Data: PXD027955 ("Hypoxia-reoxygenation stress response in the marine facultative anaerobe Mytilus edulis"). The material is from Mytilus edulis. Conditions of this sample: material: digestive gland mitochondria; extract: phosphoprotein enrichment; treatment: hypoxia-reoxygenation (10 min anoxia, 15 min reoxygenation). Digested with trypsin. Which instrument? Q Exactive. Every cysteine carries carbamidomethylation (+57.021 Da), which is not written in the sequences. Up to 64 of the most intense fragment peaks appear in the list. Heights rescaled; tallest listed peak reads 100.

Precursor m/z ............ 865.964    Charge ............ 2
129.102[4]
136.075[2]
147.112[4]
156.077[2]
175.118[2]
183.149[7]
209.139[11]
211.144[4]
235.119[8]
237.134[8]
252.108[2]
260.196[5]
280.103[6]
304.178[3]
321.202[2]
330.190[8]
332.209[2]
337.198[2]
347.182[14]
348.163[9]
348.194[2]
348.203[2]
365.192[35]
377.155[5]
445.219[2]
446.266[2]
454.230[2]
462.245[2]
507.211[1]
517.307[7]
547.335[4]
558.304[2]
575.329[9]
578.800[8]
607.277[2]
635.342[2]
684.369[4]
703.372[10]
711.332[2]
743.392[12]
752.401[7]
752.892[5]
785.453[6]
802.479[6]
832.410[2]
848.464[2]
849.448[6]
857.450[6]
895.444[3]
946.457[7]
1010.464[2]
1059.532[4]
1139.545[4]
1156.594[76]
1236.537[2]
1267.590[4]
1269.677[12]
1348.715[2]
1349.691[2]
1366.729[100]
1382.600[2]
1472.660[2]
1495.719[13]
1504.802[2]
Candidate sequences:
- LNHPLPLNEGEALASR: high
Modifications: none | Formula: C75H123N23O24 | Bond coverage: 10 of 15 | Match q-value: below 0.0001 | Protein: ANK (MEDL_67026, A0A8S3VL63) | Location: 1246-1261 | Precursor neutral mass: 1729.913 Da
Annotation:
175.12: y1
183.15: int(PL-CO)
211.14: int(PL)
235.12: int(HP)
252.11: int(NH)
337.20: a3
347.18: b3-H2O
348.16: b3-NH3
348.20: int(HPL)
365.19: b3
445.22: b4-NH3
454.23: int(PLNE)
462.25: b4
517.31: y5
547.34: a5
558.30: b5-NH3
575.33: b5
578.80: y11^2
635.34: y12^2
703.37: y7
743.39: y14-H2O^2
752.40: y14^2
832.41: y8
857.45: parent-NH3^2
946.46: y9
1059.53: y10
1156.59: y11
1269.68: y12
1348.72: y13-H2O
1349.69: y13-NH3
1366.73: y13